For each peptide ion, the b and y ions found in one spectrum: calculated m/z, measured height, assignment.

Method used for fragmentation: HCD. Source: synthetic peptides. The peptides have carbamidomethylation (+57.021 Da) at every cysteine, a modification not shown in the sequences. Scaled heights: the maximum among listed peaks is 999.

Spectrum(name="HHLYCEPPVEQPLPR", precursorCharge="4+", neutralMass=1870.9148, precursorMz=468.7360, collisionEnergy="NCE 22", peaks={175.119: (78, "y(1)"), 241.658: (223, "y(4)^2"), 272.172: (128, "y(2)"), 345.489: (56, "b(8)^3"), 356.155: (28, "b(5)^2"), 385.256: (30, "y(3)"), 388.209: (41, "b(3)"), 420.677: (162, "b(6)^2"), 421.526: (27, "b(10)^3"), 469.203: (826, "b(7)^2"), 482.309: (999, "y(4)"), 516.795: (78, "y(9)^2"), 517.729: (260, "b(8)^2"), 551.273: (98, "b(4)"), 567.263: (311, "b(9)^2"), 610.367: (117, "y(5)"), 631.785: (184, "b(10)^2"), 711.303: (62, "b(5)"), 739.410: (83, "y(6)"), 840.346: (225, "b(6)")})

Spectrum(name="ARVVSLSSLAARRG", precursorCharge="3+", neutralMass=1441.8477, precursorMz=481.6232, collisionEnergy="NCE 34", peaks={228.146: (127, "b(2)"), 232.140: (104, "y(2)"), 365.720: (108, "y(7)^2"), 426.282: (99, "b(4)"), 457.277: (74, "b(9)^2"), 459.279: (89, "y(4)"), 509.294: (467, "y(10)^2"), 530.316: (171, "y(5)"), 558.828: (607, "y(11)^2"), 606.365: (93, "b(12)^2"), 608.362: (999, "y(12)^2"), 626.398: (378, "b(6)"), 643.400: (72, "y(6)"), 713.430: (340, "b(7)"), 800.462: (526, "b(8)"), 913.547: (75, "b(9)")})

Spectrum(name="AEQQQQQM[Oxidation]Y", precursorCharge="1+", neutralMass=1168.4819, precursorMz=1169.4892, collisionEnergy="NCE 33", peaks={201.087: (285, "b(2)"), 329.117: (576, "y(2)"), 329.146: (491, "b(3)"), 457.204: (732, "b(4)"), 585.263: (999, "b(5)"), 713.321: (615, "b(6)"), 841.380: (377, "b(7)")})

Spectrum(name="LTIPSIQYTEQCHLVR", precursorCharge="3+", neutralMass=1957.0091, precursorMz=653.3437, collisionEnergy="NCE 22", peaks={175.119: (3, "y(1)"), 215.139: (66, "b(2)"), 328.223: (11, "b(3)"), 603.290: (11, "y(9)^2"), 667.320: (21, "y(10)^2"), 723.862: (18, "y(11)^2"), 767.378: (27, "y(12)^2"), 815.904: (999, "y(13)^2"), 872.446: (174, "y(14)^2"), 922.970: (45, "y(15)^2"), 1042.510: (4, "y(8)")})

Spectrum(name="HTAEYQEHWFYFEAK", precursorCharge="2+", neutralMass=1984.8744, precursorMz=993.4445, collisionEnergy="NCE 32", peaks={147.113: (167, "y(1)"), 218.150: (443, "y(2)"), 239.114: (999, "b(2)"), 310.151: (87, "b(3)"), 347.193: (187, "y(3)"), 439.194: (225, "b(4)"), 494.261: (353, "y(4)"), 498.712: (180, "b(8)^2"), 591.752: (223, "b(9)^2"), 602.257: (105, "b(5)"), 657.324: (287, "y(5)"), 665.286: (265, "b(10)^2"), 730.315: (145, "b(6)"), 746.818: (238, "b(11)^2"), 774.351: (44, "y(11)^2"), 804.393: (235, "y(6)"), 820.352: (98, "b(12)^2"), 838.873: (17, "y(12)^2"), 859.358: (211, "b(7)"), 874.391: (74, "y(13)^2"), 884.873: (137, "b(13)^2"), 920.392: (55, "b(14)^2"), 924.915: (85, "y(14)^2"), 990.472: (205, "y(7)"), 996.417: (210, "b(8)"), 1127.531: (162, "y(8)"), 1182.496: (122, "b(9)"), 1256.573: (96, "y(9)"), 1329.565: (122, "b(10)"), 1384.632: (63, "y(10)"), 1492.628: (71, "b(11)"), 1547.695: (79, "y(11)"), 1639.696: (34, "b(12)"), 1676.738: (37, "y(12)"), 1747.775: (113, "y(13)"), 1768.739: (28, "b(13)"), 1848.823: (40, "y(14)")})

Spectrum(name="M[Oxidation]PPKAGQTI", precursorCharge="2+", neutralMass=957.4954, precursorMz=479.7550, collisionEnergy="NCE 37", peaks={132.102: (802, "y(1)"), 233.150: (897, "y(2)"), 245.095: (188, "b(2)"), 342.148: (68, "b(3)"), 357.711: (34, "y(7)^2"), 406.237: (163, "y(8)^2"), 414.208: (18, "b(8)^2"), 470.243: (42, "b(4)"), 541.280: (53, "b(5)"), 598.302: (63, "b(6)"), 617.362: (237, "y(6)"), 714.414: (999, "y(7)"), 726.360: (185, "b(7)"), 811.467: (567, "y(8)"), 827.408: (51, "b(8)")})

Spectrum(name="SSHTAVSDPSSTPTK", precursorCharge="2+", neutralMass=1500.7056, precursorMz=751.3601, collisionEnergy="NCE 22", peaks={312.130: (249, "b(3)"), 345.213: (266, "y(3)"), 413.178: (262, "b(4)"), 484.215: (395, "b(5)"), 583.283: (516, "b(6)"), 664.328: (999, "y(13)^2"), 670.315: (97, "b(7)"), 717.378: (877, "y(7)"), 785.342: (586, "b(8)"), 832.405: (148, "y(8)"), 919.437: (690, "y(9)"), 1018.505: (520, "y(10)"), 1089.542: (516, "y(11)"), 1157.507: (121, "b(12)"), 1190.590: (526, "y(12)")})

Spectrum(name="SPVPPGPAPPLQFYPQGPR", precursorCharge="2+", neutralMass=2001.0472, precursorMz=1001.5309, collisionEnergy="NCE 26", peaks={185.092: (12, "b(2)"), 284.160: (16, "b(3)"), 381.213: (25, "b(4)"), 535.287: (11, "b(6)"), 554.305: (14, "y(5)"), 650.346: (21, "y(11)^2"), 703.377: (29, "b(8)"), 811.428: (29, "y(15)^2"), 859.954: (999, "y(16)^2"), 909.489: (39, "y(17)^2"), 1299.684: (38, "y(11)"), 1467.774: (20, "y(13)"), 1621.849: (54, "y(15)"), 1718.901: (17, "y(16)")})

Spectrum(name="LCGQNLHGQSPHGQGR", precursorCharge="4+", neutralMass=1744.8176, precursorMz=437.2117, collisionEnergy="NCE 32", peaks={175.119: (68, "y(1)"), 232.140: (47, "y(2)"), 274.122: (103, "b(2)"), 277.643: (165, "y(5)^2"), 326.170: (264, "y(6)^2"), 354.173: (144, "y(10)^3"), 360.199: (42, "y(3)"), 369.686: (79, "y(7)^2"), 391.867: (38, "y(11)^3"), 417.220: (539, "y(4)"), 429.882: (89, "y(12)^3"), 433.715: (20, "y(8)^2"), 462.226: (416, "y(9)^2"), 472.568: (37, "y(13)^3"), 491.575: (436, "y(14)^3"), 530.755: (999, "y(10)^2"), 544.918: (529, "y(15)^3"), 554.279: (221, "y(5)"), 573.245: (51, "b(5)"), 587.297: (149, "y(11)^2"), 644.319: (255, "y(12)^2"), 651.332: (364, "y(6)"), 708.348: (34, "y(13)^2"), 736.859: (108, "y(14)^2"), 738.364: (172, "y(7)"), 866.423: (68, "y(8)"), 923.444: (263, "y(9)"), 1060.503: (44, "y(10)")})

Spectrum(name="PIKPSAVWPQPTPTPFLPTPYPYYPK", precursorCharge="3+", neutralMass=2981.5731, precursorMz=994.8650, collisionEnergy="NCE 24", peaks={147.113: (38, "y(1)"), 211.144: (135, "b(2)"), 244.166: (228, "y(2)"), 339.239: (169, "b(3)"), 407.229: (40, "y(3)"), 464.234: (60, "y(7)^2"), 552.814: (137, "b(10)^2"), 563.284: (131, "y(9)^2"), 619.826: (135, "y(10)^2"), 651.864: (239, "b(12)^2"), 667.345: (156, "y(5)"), 693.429: (362, "b(7)"), 741.887: (363, "y(12)^2"), 750.914: (148, "b(14)^2"), 799.440: (55, "b(15)^2"), 840.937: (350, "y(14)^2"), 872.975: (70, "b(16)^2"), 879.509: (698, "b(8)"), 927.461: (255, "y(7)"), 929.517: (298, "b(17)^2"), 939.987: (291, "y(16)^2"), 1028.509: (76, "y(8)"), 1052.543: (245, "y(18)^2"), 1104.620: (409, "b(10)"), 1125.562: (999, "y(9)"), 1238.646: (137, "y(10)"), 1302.720: (270, "b(12)"), 1482.767: (240, "y(12)"), 1500.821: (158, "b(14)"), 1680.867: (178, "y(14)"), 1878.968: (68, "y(16)")})

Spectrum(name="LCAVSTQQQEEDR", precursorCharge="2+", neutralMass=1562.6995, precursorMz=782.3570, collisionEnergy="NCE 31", peaks={175.119: (273, "y(1)"), 274.122: (496, "b(2)"), 290.146: (116, "y(2)"), 345.159: (835, "b(3)"), 419.188: (68, "y(3)"), 444.228: (101, "b(4)"), 548.231: (82, "y(4)"), 676.290: (122, "y(5)"), 804.348: (215, "y(6)"), 932.407: (222, "y(7)"), 1033.454: (310, "y(8)"), 1120.487: (999, "y(9)"), 1219.555: (358, "y(10)"), 1290.592: (511, "y(11)")})

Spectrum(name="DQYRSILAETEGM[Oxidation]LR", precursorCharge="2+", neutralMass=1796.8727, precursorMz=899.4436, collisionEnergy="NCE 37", peaks={175.119: (999, "y(1)"), 244.093: (604, "b(2)"), 288.203: (282, "y(2)"), 407.156: (75, "b(3)"), 492.260: (126, "y(4)"), 563.257: (225, "b(4)"), 650.289: (101, "b(5)"), 722.350: (53, "y(6)"), 763.373: (112, "b(6)"), 841.930: (192, "y(14)^2"), 876.457: (257, "b(7)"), 922.430: (111, "y(8)"), 947.495: (252, "b(8)"), 1076.537: (344, "b(9)"), 1177.585: (100, "b(10)"), 1235.630: (66, "y(11)"), 1306.627: (167, "b(11)"), 1363.649: (96, "b(12)")})

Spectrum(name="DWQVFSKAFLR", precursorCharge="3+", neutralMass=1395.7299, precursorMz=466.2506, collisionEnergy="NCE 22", peaks={175.119: (8, "y(1)"), 218.139: (2, "y(3)^2"), 253.658: (3, "y(4)^2"), 288.203: (12, "y(2)"), 302.114: (196, "b(2)"), 317.705: (16, "y(5)^2"), 361.221: (44, "y(6)^2"), 430.172: (47, "b(3)"), 434.756: (154, "y(7)^2"), 446.222: (9, "b(7)^2"), 481.740: (5, "b(8)^2"), 484.290: (346, "y(8)^2"), 506.309: (51, "y(4)"), 529.241: (21, "b(4)"), 548.319: (999, "y(9)^2"), 641.359: (21, "y(10)^2"), 676.309: (4, "b(5)"), 721.436: (20, "y(6)"), 763.341: (3, "b(6)"), 868.504: (29, "y(7)"), 962.473: (2, "b(8)"), 967.572: (3, "y(8)")})

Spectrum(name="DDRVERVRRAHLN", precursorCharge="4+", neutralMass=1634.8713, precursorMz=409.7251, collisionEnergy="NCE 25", peaks={133.061: (576, "y(1)"), 246.145: (138, "y(2)"), 341.209: (278, "y(8)^3"), 383.725: (73, "y(6)^2"), 384.223: (55, "y(9)^3"), 394.887: (133, "b(9)^3"), 417.246: (135, "y(10)^3"), 418.566: (183, "b(10)^3"), 433.259: (89, "y(7)^2"), 464.252: (999, "b(11)^3"), 469.280: (52, "y(11)^3"), 501.947: (861, "b(12)^3"), 615.273: (88, "b(5)")})